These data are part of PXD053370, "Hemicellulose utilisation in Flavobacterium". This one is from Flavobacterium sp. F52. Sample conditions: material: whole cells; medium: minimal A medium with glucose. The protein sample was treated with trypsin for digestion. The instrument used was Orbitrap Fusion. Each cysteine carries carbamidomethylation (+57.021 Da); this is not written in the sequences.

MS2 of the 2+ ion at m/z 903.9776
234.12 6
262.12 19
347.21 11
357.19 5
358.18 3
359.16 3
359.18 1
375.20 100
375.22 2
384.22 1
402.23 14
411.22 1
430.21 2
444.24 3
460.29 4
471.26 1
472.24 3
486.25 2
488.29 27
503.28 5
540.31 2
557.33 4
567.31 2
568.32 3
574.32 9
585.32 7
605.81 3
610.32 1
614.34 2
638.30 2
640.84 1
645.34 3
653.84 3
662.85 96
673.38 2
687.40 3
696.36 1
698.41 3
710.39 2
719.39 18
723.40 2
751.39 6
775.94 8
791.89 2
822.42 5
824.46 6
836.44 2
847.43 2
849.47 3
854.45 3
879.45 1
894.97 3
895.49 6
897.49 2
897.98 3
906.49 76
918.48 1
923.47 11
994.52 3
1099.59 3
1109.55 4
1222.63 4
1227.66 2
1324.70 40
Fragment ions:
574.32  y5
673.38  y6 +V
836.44  y7 +Y
994.52  y9 +AS
1109.55  y10 +D
1222.63  y11 +I
847.43  y16²⁺
585.32  b6
698.41  b7 +I
567.31  b6-H2O
557.33  a6
894.97  prec-H2O²⁺
First choice: LLSDGVIDASYVNALEK
Estimated probability: 90%
Not ruled out: none found
Molecular formula: C80H131N19O28
Calculated mass: 1805.9411 Da
Precursor mass error: -0.2 ppm
Intensity explained: 8%
Cleavages seen: 7 of 16
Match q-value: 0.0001
Precursor neutral mass: 1805.941 Da